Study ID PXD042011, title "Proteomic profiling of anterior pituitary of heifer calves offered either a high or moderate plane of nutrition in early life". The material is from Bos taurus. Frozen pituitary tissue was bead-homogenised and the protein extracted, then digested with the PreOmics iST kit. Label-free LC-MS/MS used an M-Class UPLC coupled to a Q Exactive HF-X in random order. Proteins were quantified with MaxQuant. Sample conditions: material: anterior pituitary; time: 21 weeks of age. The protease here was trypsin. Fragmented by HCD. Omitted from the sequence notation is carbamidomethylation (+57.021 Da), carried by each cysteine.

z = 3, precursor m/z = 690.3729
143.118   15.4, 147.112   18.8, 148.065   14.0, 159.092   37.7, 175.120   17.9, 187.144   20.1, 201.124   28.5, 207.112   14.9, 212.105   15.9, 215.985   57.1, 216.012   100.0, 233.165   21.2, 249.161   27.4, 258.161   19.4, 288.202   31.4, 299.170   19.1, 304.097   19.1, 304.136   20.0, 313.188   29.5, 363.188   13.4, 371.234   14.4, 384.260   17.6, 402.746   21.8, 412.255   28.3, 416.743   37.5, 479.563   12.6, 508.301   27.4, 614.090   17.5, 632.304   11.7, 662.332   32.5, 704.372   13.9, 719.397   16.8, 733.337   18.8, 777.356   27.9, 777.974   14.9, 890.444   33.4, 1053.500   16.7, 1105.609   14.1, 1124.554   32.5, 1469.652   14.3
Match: TLRHPNILAYIDGLETDK
How sure: high
Calculated monoisotopic mass: 2068.0953 Da
Precursor error: +0.8 ppm
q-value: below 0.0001
Protein: N-terminal kinase-like protein (SCYL1, A6QLH6)
Protein positions: 70-87
Measured neutral mass: 2068.097 Da
Order not shown by the fragments: T1-R3, P5-N6, G13-E15, T16-D17
Ions assigned: 147.11 = y1, 187.14 = a2, 363.19 = y3, 371.23 = b3, 412.26 = NILA internal, 416.74 = b7++, 508.30 = b4, 662.33 = y6, 719.40 = b6, 777.36 = y7, 890.44 = y8, 1053.50 = y9, 1124.55 = y10